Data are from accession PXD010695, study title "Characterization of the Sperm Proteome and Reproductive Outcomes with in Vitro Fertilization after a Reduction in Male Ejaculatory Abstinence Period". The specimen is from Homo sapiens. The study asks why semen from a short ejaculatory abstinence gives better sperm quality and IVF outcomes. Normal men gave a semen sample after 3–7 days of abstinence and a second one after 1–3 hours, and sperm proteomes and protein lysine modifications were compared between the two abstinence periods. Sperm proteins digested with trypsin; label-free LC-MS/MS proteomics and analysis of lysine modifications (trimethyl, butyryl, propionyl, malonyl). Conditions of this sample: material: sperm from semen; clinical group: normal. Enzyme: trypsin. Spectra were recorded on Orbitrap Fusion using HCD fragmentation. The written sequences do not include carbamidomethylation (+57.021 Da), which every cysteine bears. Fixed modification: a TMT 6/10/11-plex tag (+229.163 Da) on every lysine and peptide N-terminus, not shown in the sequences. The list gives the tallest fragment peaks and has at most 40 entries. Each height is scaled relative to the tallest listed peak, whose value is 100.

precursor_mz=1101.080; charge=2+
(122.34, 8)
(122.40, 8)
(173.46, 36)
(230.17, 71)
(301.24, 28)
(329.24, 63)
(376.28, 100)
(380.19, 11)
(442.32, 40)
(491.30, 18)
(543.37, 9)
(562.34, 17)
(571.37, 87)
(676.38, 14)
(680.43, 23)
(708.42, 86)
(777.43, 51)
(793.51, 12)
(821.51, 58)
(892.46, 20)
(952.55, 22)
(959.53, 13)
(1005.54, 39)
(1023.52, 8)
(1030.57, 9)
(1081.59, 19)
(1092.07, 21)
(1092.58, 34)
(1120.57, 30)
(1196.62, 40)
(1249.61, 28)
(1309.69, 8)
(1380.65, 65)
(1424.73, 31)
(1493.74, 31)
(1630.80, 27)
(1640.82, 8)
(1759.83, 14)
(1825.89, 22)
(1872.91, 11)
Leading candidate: VIEHIMEDLDTNADK
Estimated probability: 99%
Calculated monoisotopic mass: 2200.1451 Da; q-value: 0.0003; Protein match: Protein S100-A9 (S100A9, P06702); Protein positions: 58-72; Taxon: Homo sapiens; Residues the ladder does not order: none
Fragment assignments: 376.28 = y1 +K, 491.30 = y2 +D, 562.34 = y3 +A, 676.38 = y4 +N, 777.43 = y5 +T, 892.46 = y6 +D, 1005.54 = y7 +L, 1120.57 = y8 +D, 1249.61 = y9 +E, 1380.65 = y10 +M, 1493.74 = y11 +I, 1630.80 = y12 +H, 1759.83 = y13 +E, 1872.91 = y14 +I, 329.24 = b1 +V, 442.32 = b2 +I, 571.37 = b3 +E, 708.42 = b4 +H, 821.51 = b5 +I, 952.55 = b6 +M, 1081.59 = b7 +E, 1196.62 = b8 +D, 1309.69 = b9 +L, 1424.73 = b10 +D, 1825.89 = b14, 301.24 = a1, 543.37 = a3, 680.43 = a4, 793.51 = a5, 1092.07 = p-H2O^2+, 1092.58 = p-NH3^2+, 380.19 = int(IEH), 230.17 = tag ion